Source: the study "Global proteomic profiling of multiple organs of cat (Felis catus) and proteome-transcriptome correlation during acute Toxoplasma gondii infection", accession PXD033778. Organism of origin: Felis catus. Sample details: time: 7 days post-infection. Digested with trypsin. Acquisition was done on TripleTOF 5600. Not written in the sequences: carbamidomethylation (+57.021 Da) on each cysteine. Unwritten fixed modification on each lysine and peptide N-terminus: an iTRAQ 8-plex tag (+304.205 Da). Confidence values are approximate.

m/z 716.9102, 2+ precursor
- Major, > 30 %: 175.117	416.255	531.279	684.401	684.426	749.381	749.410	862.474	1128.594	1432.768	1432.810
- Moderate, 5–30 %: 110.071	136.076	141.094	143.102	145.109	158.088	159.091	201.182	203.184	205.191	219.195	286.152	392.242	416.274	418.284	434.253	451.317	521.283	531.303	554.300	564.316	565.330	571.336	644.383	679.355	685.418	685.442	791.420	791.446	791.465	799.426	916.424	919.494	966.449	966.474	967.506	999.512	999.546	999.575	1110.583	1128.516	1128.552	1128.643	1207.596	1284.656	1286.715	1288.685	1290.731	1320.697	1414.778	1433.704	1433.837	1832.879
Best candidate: ESLDLPLWR
ID confidence: 0.99
Formula: C59[13C]7H105N16[15N]O18
Calculated monoisotopic mass: 1431.8029 Da
Matched intensity: 28%
Protein's organism: Felis catus
What each peak is:
immonium W: 159.091
y1: 175.117
b1: 434.253
b2: 521.283
y4-NH3: 554.300
y4: 571.336
y5: 684.426
b4: 749.410
b5: 862.474
y8: 999.575
parent: 1432.810